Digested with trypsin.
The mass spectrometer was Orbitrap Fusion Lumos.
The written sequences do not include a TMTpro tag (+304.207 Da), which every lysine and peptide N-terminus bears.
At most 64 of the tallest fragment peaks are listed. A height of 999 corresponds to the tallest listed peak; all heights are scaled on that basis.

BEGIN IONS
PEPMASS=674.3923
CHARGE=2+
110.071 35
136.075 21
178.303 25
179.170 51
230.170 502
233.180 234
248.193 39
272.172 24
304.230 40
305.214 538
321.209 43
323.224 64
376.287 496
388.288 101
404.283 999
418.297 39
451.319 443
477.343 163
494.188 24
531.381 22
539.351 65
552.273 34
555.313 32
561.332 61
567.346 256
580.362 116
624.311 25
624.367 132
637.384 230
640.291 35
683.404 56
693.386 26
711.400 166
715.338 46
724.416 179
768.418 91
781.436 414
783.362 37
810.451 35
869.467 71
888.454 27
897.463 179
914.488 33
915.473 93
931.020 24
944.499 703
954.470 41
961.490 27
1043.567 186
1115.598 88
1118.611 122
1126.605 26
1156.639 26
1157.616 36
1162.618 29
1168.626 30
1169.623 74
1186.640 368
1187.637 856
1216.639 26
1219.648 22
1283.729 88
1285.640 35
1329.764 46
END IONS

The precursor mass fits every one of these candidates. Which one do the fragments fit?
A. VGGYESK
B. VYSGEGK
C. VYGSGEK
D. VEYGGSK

C, i.e. VYGSGEK. Match counts for b and y ions: 4 for A, 8 for B, 12 for C and 4 for D.

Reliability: confident
Fragment ions:
- y1, 451.319
- y2, 580.362
- y3, 637.384
- y4, 724.416
- y5, 781.436
- y6, 944.499
- b1, 404.283
- b2, 567.346
- b3, 624.367
- b4, 711.400
- b5, 768.418
- b6, 897.463
- b4-H2O, 693.386
- a1, 376.287
- a2, 539.351
- a4, 683.404
- a6, 869.467
- Y immonium, 136.075
- cleaved tag, 305.214